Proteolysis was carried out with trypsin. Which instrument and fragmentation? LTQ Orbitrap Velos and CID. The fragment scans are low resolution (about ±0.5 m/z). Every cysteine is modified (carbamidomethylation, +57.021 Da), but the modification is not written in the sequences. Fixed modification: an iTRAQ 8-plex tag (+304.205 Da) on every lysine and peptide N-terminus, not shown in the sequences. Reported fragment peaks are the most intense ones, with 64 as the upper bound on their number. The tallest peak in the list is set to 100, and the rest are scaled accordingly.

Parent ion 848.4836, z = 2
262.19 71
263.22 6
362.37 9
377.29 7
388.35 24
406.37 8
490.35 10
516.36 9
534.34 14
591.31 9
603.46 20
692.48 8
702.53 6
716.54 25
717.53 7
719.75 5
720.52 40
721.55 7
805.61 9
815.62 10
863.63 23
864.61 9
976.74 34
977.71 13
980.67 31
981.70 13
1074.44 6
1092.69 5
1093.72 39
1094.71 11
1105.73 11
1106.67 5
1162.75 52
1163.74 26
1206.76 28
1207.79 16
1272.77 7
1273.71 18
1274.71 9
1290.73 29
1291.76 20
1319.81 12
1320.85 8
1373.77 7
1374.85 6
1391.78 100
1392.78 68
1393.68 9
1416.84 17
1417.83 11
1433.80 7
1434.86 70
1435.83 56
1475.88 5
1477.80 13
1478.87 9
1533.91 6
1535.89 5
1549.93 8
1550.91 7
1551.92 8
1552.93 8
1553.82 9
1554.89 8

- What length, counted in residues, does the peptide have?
  It has 12 residues.

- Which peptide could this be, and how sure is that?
  1. TQGELFLLLDSR, probability 99%

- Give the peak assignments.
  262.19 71 y2
263.22 6 unknown
362.37 9 unknown
377.29 7 y3
388.35 24 unknown
406.37 8 b1
490.35 10 y4
516.36 9 b2-H2O
534.34 14 b2
591.31 9 b3
603.46 20 y5
692.48 8 a4
702.53 6 b4-H2O
716.54 25 y6
717.53 7 y6 isotope
719.75 5 unknown
720.52 40 b4
721.55 7 b4 isotope
805.61 9 a5
815.62 10 b5-H2O
863.63 23 y7
864.61 9 y7 isotope
976.74 34 y8
977.71 13 y8 isotope
980.67 31 b6
981.70 13 b6 isotope
1074.44 6 unknown
1092.69 5 unknown
1093.72 39 b7
1094.71 11 b7 isotope
1105.73 11 y9
1106.67 5 y9 isotope
1162.75 52 y10
1163.74 26 y10 isotope
1206.76 28 b8
1207.79 16 b8 isotope
1272.77 7 y11-H2O
1273.71 18 y11-NH3
1274.71 9 y11-NH3 isotope
1290.73 29 y11
1291.76 20 y11 isotope
1319.81 12 b9
1320.85 8 b9 isotope
1373.77 7 unknown
1374.85 6 unknown
1391.78 100 unknown
1392.78 68 unknown
1393.68 9 unknown
1416.84 17 b10-H2O
1417.83 11 b10-H2O isotope
1433.80 7 unknown
1434.86 70 b10
1435.83 56 b10 isotope
1475.88 5 unknown
1477.80 13 unknown
1478.87 9 unknown
1533.91 6 unknown
1535.89 5 unknown
1549.93 8 unknown
1550.91 7 unknown
1551.92 8 unknown
1552.93 8 unknown
1553.82 9 unknown
1554.89 8 unknown